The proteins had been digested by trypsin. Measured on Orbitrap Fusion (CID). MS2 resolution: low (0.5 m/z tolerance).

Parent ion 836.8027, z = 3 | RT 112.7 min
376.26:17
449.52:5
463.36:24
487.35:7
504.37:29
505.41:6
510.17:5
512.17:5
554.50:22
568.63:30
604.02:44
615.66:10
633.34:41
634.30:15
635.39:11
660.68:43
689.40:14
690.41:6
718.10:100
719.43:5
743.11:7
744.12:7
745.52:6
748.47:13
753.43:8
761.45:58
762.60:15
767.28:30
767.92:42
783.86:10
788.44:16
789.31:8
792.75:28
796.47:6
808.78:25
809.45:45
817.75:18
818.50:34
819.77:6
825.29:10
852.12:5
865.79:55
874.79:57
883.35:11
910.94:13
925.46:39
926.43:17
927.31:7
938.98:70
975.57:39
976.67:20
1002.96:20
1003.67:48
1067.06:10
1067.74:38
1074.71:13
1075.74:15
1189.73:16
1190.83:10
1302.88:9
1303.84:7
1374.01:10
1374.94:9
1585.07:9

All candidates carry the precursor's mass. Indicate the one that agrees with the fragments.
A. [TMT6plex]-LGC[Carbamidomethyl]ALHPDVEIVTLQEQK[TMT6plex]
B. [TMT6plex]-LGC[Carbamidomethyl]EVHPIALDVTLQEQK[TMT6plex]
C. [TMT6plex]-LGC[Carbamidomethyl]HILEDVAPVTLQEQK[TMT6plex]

B.

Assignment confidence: confident
Fragment matches:
376.26,y_1
504.37,y_2
633.34,y_3
761.45,y_4
975.57,y_6
1074.71,y_7
1189.73,y_8
1302.88,y_9
744.12,y_11^2
792.75,y_12^2
910.94,y_14^2
689.40,b_4
788.44,b_5
925.46,b_6
463.36,b_6^2
604.02,b_9^2
660.68,b_10^2
718.10,b_11^2
767.92,b_12^2
817.75,b_13^2
874.79,b_14^2
938.98,b_15^2
1002.96,b_16^2
1067.06,b_17^2
487.35,y_2-17
852.12,y_13-18^2
568.63,b_8^2 or y_13-18^3
505.41,y_2 isotope
634.30,y_3 isotope
690.41,b_4 isotope
762.60,y_4 isotope
789.31,b_5 isotope
926.43,b_6 isotope
976.67,y_6 isotope
1190.83,y_8 isotope
1303.84,y_9 isotope